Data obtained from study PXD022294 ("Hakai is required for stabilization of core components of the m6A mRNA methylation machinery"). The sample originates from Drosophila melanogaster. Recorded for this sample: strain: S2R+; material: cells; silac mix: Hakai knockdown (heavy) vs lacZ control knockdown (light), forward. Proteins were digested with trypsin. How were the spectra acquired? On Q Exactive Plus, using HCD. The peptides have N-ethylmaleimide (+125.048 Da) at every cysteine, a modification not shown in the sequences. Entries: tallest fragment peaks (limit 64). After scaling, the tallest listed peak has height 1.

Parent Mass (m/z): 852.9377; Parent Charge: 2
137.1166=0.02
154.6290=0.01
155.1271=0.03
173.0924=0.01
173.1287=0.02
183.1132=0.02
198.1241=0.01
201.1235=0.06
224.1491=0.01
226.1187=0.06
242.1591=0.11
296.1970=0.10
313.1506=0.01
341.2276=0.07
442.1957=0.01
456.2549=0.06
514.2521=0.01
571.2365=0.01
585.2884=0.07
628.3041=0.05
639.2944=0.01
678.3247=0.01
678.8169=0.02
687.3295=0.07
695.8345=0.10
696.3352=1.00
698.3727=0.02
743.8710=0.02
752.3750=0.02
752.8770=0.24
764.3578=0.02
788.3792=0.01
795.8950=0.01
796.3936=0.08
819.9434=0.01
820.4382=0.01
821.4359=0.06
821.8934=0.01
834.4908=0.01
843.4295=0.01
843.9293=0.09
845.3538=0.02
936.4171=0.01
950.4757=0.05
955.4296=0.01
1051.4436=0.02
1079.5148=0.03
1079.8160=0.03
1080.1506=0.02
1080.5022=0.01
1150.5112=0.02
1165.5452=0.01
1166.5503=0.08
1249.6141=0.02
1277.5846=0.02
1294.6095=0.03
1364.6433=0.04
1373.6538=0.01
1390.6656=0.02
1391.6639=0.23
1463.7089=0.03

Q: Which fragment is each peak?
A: 155.1271 y1 +K[Label:13C(6)15N(2)]; 242.1591 y2 +S; 341.2276 y3 +V; 456.2549 y4 +D; 628.3041 y6 +GD; 821.4359 y8 +GK[Label:13C(6)15N(2)]; 950.4757 y9 +E; 1079.5148 y10 +E; 1166.5503 y11 +S; 1294.6095 y12 +Q; 1391.6639 y13 +P; 696.3352 y13²⁺; 752.8770 y14²⁺ +L; 796.3936 y15²⁺ +S; 201.1235 b2 +IS; 1249.6141 b12; 1364.6433 b13 +D; 1463.7089 b14 +V; 137.1166 y1-H2O; 224.1491 y2-H2O; 1277.5846 y12-NH3; 639.2944 y12-NH3²⁺; 1373.6538 y13-H2O; 687.3295 y13-H2O²⁺; 743.8710 y14-H2O²⁺; 183.1132 b2-H2O; 296.1970 b3-H2O; 173.1287 a2; 843.9293 p-H2O²⁺; 198.1241 int. PQ-CO; 226.1187 int. PQ; 313.1506 int. PQS; 442.1957 int. PQSE; 571.2365 int. PQSEE

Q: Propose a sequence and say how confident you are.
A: ISLPQSEEGK[Label:13C(6)15N(2)]GDDVSK[Label:13C(6)15N(2)] (99%)

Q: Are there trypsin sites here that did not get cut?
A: No.

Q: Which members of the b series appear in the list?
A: b2, b12, b13 and b14.

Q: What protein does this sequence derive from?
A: LD21269p (Dmel\CG7182, Q9VSI1), residues 445 to 460.

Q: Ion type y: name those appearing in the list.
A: y1, y2, y3, y4, y6, y8, y9, y10, y11, y12, y13, y14 and y15.